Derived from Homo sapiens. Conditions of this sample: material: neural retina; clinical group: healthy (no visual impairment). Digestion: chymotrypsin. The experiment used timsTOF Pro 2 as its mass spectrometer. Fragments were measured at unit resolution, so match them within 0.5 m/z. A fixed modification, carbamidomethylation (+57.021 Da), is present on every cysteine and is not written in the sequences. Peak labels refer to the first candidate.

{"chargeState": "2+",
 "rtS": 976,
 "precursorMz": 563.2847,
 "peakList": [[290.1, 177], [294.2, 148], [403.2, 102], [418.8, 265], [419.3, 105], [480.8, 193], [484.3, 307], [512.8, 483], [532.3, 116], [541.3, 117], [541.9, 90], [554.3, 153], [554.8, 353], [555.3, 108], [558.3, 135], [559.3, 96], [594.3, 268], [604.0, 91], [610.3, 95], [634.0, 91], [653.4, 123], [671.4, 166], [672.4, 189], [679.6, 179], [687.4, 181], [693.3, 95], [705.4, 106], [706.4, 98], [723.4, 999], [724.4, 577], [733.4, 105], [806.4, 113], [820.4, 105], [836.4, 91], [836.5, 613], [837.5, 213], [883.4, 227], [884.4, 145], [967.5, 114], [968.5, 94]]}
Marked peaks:
y6	723.4
y7	836.5
y6 iso1	724.4
y9^2+	512.8
y8^2+	484.3
y5	594.3
y7^2+	418.8
y7 iso1	837.5
b3	290.1
p-H2O^2+	554.3
y2	294.2
b5	532.3
y8	967.5
y6-H2O	705.4
b4	403.2
Match: TGMLEDGKKF (firm, 99%)
Modified residues: none | Bond coverage: 6 of 9 | Measured neutral mass: 1124.555 Da | Order not fixed by the main ion series: D6-K8, K9-F10